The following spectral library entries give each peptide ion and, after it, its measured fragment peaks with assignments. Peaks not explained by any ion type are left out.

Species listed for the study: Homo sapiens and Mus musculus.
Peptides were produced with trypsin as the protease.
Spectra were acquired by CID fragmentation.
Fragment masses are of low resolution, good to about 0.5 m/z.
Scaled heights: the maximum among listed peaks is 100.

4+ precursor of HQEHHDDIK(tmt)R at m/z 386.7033
175.1	4	y1
249.1	3	b2-NH3
323.4	48	y3^2
335.3	5	b5^2
338.3	100	y6^3 or b8^3
377.1	7	b3-H2O
380.8	13	y4^2
395.1	5	b3
438.5	40	y5^2
450.5	25	b7^2
457.4	15	b9^3
504.3	4	a4
507.0	41	y6^2 or b8^2
532.3	18	b4
533.3	5	b4 M+1
Certainty: firm

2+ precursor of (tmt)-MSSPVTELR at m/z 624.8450
271.1	4	y2-NH3
288.2	55	y2
333.2	7	a1
361.2	11	b1
448.2	8	b2
507.3	5	a3
517.2	5	b3-H2O
518.3	7	y4
535.3	20	b3
615.8	18	precursor-H2O^2
714.5	11	y6
731.3	13	b5
801.4	7	y7
814.5	5	b6-H2O
832.3	17	b6
888.4	20	y8
943.5	10	b7-H2O
961.5	100	b7
1074.6	19	b8
Certainty: firm